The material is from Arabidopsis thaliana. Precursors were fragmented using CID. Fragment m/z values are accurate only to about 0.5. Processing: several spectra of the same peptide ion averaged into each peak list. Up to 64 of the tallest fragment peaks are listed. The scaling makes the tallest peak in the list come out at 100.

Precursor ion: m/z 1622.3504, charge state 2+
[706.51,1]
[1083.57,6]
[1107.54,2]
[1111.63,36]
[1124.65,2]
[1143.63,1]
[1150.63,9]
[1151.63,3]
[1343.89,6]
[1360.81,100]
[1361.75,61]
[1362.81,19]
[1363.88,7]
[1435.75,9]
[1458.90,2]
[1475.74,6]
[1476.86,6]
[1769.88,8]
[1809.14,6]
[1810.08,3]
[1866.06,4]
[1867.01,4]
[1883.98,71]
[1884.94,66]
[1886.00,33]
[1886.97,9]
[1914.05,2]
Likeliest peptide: [iTRAQ8plex]-LTGTDVGYPGGLWFDPLGWGSGSPAK[iTRAQ8plex] (confidence 0.90)
PTMs: an iTRAQ 8-plex tag on the N-terminus and an iTRAQ 8-plex tag on K26
Chemical formula: C137[13C]14H223N35[15N]2O42
Share of listed intensity explained: 82%
Bond coverage: 6 of 25
Protein match: Photosystem I chlorophyll a/b-binding protein 2, chloroplastic (LHCA2, Q9SYW8)
Order not fixed by the main ion series: L1-Y8, P9-L12, W13-F14, P16-L17, G18-G22, S23-K26
Assignments: 706.51 is y4, 1150.63 is y9, 1360.81 is y11, 1475.74 is y12, 1809.14 is y14, 1111.63 is b8, 1435.75 is b12, 1883.98 is b15, 1343.89 is y11-17, 1866.06 is b15-18, 1083.57 is a8, 1151.63 is y9 isotope, 1361.75 is y11 isotope, 1476.86 is y12 isotope, 1810.08 is y14 isotope, 1867.01 is b15-18 isotope, 1884.94 is b15 isotope